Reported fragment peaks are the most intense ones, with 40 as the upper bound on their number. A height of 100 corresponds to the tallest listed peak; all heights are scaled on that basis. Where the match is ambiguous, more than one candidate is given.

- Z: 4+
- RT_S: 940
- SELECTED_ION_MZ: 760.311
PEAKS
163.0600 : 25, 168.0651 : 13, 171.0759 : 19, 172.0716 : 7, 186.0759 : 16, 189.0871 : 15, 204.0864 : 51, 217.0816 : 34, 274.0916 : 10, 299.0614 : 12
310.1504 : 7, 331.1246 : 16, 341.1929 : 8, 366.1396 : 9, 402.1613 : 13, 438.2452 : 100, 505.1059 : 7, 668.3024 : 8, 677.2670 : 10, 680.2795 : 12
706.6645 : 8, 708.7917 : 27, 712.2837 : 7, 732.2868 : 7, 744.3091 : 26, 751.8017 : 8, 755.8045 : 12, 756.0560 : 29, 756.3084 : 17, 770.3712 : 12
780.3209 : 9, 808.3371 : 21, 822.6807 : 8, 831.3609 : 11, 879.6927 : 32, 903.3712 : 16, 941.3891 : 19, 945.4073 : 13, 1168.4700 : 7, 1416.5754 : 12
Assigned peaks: 341.1929 y2 +H[+57.0215]K, 438.2452 y3 +P, 668.3024 y5 +DD, 831.3609 y6 +Y, 945.4073 y7 +N, 680.2795 y13^2, 1416.5754 y14 +G, 708.7917 y14^2, 744.3091 y15^2 +A, 808.3371 y17^2 +GA, 879.6927 y31^3, 903.3712 y32^3 +A, 941.3891 y33^3 +N, 217.0816 b2 +TD, 331.1246 b3 +N, 402.1613 b4 +A, 712.2837 b18^2, 189.0871 a2, 755.8045 prec-H2O^4, 756.0560 prec-NH3^4, 172.0716 internal GGG, 756.3084 prec-NH3^4 13C
Interpretation: TDNAGDQHGGGGGGGGGAGAAGGGGGGENYDDPH[+57.0215]K
Reliability: 35%
Close rivals: another sequence or form - 65%
Precursor neutral mass: 3037.215 Da

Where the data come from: Proteins were proteolysed with trypsin. Fragmentation type: HCD.